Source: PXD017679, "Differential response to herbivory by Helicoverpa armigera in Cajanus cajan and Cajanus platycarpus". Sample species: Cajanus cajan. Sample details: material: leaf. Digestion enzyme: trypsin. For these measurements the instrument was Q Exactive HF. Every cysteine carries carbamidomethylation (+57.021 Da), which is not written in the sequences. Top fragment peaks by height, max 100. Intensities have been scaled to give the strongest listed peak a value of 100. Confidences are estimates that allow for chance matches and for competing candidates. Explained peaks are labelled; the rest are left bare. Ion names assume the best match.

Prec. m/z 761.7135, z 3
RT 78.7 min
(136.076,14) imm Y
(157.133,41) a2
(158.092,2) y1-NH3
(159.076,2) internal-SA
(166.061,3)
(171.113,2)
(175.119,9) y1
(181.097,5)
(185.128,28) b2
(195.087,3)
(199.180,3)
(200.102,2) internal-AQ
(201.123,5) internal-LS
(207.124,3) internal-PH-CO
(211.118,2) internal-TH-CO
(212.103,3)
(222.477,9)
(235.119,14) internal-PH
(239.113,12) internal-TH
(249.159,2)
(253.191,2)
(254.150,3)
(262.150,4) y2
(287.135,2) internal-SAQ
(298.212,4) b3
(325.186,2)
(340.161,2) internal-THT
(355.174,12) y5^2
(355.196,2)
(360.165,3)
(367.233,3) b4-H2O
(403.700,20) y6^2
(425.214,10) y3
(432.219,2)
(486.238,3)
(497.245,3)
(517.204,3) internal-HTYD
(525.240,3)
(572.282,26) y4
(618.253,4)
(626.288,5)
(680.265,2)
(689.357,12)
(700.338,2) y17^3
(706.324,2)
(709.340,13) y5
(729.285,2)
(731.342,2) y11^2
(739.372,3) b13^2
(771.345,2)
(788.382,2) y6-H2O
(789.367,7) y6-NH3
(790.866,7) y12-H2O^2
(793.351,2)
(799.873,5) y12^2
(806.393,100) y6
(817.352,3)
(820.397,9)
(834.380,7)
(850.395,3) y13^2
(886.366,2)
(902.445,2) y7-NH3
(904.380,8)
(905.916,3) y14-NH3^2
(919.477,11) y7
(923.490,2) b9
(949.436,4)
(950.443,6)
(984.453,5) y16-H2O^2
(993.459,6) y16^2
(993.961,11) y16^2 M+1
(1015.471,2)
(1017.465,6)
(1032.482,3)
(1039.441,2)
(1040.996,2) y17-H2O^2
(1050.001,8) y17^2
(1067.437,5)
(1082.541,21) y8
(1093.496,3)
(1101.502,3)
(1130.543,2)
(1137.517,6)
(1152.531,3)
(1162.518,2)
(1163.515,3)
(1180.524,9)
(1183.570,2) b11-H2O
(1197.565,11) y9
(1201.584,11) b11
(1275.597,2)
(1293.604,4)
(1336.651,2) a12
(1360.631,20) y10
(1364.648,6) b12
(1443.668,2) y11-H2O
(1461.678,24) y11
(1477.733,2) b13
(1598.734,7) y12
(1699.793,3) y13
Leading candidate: ALLSAQTHTYDYLPHFYSR
Confidence: 0.99
Other contenders: none found
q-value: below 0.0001 | From protein: monodehydroascorbate reductase (NADH) (KK1_014061, A0A151SV13) | Protein positions: 376-394 | Protein's organism: Cajanus cajan | Stretches of unproven order: A1-L2, S4-Q6